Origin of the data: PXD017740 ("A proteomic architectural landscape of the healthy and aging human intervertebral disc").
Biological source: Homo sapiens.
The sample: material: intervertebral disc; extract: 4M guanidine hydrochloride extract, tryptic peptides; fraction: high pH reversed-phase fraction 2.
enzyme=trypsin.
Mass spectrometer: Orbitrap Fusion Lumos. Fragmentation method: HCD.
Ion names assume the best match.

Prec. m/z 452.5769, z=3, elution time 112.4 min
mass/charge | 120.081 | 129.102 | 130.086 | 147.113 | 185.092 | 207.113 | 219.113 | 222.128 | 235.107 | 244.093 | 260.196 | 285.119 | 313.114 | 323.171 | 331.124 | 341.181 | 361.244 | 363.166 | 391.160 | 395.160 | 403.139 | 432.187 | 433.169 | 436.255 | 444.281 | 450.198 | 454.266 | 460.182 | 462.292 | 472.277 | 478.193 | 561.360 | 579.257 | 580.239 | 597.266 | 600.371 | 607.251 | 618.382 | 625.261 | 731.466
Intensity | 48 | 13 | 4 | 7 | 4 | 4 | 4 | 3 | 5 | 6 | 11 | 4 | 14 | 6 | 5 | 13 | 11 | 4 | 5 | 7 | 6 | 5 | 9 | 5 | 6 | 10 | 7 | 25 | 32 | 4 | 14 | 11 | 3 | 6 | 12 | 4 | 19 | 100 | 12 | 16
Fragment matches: y6 618.38, imm F 120.08, y4 462.29, b5-18 460.18, b6-18 607.25, y7 731.47, b5 478.19, y1-18 129.10, a6 597.27, b6 625.26, y2 260.20, y5 561.36, y3 361.24, a5 450.20, y1 147.11, internal DGA 244.09, y4-18 444.28, internal SDGA 331.12, internal DGAF 391.16, b2 235.11, y6-18 600.37, a2 207.11, internal AF 219.11, y1-17 130.09
Candidate: FSDGAFLGVTTLK (almost certain)
PTMs: none | Elemental formula: C63H98N14O19 | Monoisotopic mass: 1354.7133 Da | Precursor error: -3.2 ppm | Share of listed intensity explained: 79% | Protein's organism: Homo sapiens | Measured neutral mass: 1354.709 Da